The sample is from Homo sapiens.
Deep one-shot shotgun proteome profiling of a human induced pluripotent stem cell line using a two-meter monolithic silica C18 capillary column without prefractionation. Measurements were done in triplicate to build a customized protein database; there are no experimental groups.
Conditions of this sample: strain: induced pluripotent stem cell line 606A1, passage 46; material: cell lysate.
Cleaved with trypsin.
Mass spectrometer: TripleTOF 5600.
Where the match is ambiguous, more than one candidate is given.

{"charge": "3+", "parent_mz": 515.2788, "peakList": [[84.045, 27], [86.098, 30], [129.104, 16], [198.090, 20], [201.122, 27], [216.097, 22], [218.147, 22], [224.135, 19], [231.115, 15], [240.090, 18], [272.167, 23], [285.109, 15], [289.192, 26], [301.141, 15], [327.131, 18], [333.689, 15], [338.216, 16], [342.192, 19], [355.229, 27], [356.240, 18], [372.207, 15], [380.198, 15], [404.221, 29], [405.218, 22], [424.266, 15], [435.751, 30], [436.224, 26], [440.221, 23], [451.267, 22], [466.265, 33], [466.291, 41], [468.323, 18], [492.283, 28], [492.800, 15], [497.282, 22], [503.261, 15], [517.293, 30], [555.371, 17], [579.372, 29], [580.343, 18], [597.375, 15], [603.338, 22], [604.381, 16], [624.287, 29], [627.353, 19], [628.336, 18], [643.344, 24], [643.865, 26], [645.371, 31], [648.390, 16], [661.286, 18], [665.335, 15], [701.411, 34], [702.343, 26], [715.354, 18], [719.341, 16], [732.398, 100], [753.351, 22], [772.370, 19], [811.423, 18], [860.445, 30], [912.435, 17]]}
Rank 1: QLLLESQSQLDAAK 99%
Mods: none | Elemental formula: C66H114N18O24 | Monoisotopic mass: 1542.8253 Da | Precursor error: -7.0 ppm | Share of listed intensity explained: 35% | Protein: Ribosome-binding protein 1 (RRBP1, Q9P2E9) | Neutral mass: 1542.815 Da | Residues whose order the peaks leave open: Q1-L3, E5-S6, S8-Q9, A13-K14
Labelled peaks: 218.15 y2; 289.19 y3; 404.22 y4; 517.29 y5; 732.40 y7; 860.45 y8; 355.23 b3; 468.32 b4; 129.10 y1-H2O; 201.12 y2-NH3; 627.35 y6-H2O; 628.34 y6-NH3; 715.35 y7-NH3; 643.34 y12-NH3++; 224.14 b2-H2O; 580.34 b5-NH3; 84.05 immonium E-H2O; 86.10 immonium L/I